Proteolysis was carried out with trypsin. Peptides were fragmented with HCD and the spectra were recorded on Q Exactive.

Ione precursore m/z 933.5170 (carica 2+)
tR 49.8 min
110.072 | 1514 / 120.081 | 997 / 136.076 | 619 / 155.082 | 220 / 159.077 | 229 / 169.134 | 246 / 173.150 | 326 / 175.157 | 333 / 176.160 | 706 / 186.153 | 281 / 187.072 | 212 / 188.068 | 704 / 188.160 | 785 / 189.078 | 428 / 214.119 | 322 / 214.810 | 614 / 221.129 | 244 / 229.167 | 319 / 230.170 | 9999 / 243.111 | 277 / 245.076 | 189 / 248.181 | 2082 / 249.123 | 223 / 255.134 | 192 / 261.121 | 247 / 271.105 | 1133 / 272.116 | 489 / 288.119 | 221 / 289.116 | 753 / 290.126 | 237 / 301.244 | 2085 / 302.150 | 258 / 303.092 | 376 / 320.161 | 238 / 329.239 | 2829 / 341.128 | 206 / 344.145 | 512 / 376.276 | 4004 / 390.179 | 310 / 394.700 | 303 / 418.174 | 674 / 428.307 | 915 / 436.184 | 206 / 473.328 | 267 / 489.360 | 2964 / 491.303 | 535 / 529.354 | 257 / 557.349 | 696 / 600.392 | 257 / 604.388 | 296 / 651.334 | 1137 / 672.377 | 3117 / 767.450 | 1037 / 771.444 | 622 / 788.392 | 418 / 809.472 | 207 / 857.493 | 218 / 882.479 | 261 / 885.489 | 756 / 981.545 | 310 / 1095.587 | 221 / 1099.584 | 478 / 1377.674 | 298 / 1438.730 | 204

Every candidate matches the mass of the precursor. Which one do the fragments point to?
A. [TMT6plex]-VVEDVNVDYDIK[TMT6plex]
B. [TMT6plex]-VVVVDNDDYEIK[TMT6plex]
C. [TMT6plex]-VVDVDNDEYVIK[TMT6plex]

The answer is A, [TMT6plex]-VVEDVNVDYDIK[TMT6plex].

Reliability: 99%
Fragment annotation:
| m/z | ion |
|---|---|
| 136.076 | imm. Y |
| 214.119 | internal VN |
| 230.170 | tag ion |
| 245.076 | internal ED |
| 301.244 | a1 |
| 329.239 | b1 |
| 344.145 | internal VED |
| 376.276 | y1 |
| 428.307 | b2 |
| 489.360 | y2 |
| 529.354 | a3 |
| 557.349 | b3 |
| 604.388 | y3 |
| 672.377 | b4 |
| 767.450 | y4 |
| 771.444 | b5 |
| 857.493 | a6 |
| 882.479 | y5 |
| 885.489 | b6 |
| 981.545 | y6 |
| 1095.587 | y7 |
| 1099.584 | b8 |
| 1377.674 | b10 |
| 1438.730 | y10 |